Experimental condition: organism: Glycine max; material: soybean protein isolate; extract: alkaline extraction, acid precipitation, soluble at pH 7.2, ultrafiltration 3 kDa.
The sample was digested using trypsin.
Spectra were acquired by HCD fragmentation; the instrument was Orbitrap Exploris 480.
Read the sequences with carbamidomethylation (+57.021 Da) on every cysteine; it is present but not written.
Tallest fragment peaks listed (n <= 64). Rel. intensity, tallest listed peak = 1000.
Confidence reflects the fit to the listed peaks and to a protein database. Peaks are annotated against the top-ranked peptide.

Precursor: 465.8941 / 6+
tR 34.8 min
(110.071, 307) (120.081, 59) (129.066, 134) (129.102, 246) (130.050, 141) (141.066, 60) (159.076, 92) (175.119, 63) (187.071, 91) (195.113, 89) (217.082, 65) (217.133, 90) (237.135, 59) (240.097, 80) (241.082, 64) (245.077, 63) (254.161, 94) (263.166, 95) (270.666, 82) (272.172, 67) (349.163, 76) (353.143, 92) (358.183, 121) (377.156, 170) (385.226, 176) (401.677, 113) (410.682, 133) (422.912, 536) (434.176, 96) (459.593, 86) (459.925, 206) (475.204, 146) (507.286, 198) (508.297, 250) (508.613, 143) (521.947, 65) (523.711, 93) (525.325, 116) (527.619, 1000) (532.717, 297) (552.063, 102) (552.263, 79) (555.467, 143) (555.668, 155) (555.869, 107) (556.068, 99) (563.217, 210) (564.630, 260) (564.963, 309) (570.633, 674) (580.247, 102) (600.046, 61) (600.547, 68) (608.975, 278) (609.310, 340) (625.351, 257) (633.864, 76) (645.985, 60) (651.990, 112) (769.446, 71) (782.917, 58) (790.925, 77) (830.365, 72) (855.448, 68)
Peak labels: {"175.119": "y1", "272.172": "y2", "525.325": "y4", "263.166": "y4(2+)", "769.446": "y6", "385.226": "y6(2+)", "507.286": "y8(2+)", "633.864": "y10(2+)", "422.912": "y10(3+)", "508.613": "y12(3+)", "790.925": "y13(2+)", "527.619": "y13(3+)", "855.448": "y14(2+)", "570.633": "y14(3+)", "608.975": "y15(3+)", "651.990": "y16(3+)", "580.247": "b5", "254.161": "y2-H2O", "508.297": "y4-NH3", "625.351": "y10-NH3(2+)", "240.097": "b2-NH3", "377.156": "b3-NH3", "434.176": "b4-NH3", "563.217": "b5-NH3", "410.682": "b7-NH3(2+)", "475.204": "b8-NH3(2+)", "532.717": "b9-NH3(2+)", "159.076": "GE-CO internal", "187.071": "GE internal", "217.082": "ED-CO internal", "245.077": "ED internal", "110.071": "H immonium", "120.081": "F immonium", "609.310": "y15(3+) iso1"}
Rank 1: QQHGEKEEDEGEQPRPFPFPRPR
Reliability: near certain, 99%
Modified residues: none | Precursor error: -2.2 ppm | Explained intensity: 66% | Cleavages seen: 12 of 22 | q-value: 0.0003 | Measured neutral mass: 2789.321 Da | Residues whose order the peaks leave open: Q1-E5, K6-E7, E12-Q13, P14-R15, P16-F17, P18-F19, P20-R21